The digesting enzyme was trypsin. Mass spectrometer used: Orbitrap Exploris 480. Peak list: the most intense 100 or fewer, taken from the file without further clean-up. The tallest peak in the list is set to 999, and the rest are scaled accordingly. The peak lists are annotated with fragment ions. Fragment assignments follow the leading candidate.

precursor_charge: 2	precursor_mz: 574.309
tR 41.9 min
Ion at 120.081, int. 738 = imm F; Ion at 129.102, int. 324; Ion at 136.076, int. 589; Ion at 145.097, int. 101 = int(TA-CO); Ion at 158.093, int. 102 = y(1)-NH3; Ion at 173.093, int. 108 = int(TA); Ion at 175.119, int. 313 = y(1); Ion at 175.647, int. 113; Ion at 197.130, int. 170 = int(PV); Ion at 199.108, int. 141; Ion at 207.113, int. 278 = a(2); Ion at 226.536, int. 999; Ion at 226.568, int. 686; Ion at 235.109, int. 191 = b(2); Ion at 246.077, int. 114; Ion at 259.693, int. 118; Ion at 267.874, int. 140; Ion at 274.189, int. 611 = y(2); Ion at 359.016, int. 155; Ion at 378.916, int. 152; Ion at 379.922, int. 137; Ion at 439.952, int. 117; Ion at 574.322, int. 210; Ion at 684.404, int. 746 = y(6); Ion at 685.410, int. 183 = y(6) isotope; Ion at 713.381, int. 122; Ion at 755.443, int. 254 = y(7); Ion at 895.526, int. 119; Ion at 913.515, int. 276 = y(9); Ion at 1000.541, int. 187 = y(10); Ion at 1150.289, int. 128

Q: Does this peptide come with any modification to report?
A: Negative.

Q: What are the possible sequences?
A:
* FSGTAPVVDVR | 99%

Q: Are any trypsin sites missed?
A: No site was missed.

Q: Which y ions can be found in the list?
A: y1, y2, y6, y7, y9 and y10.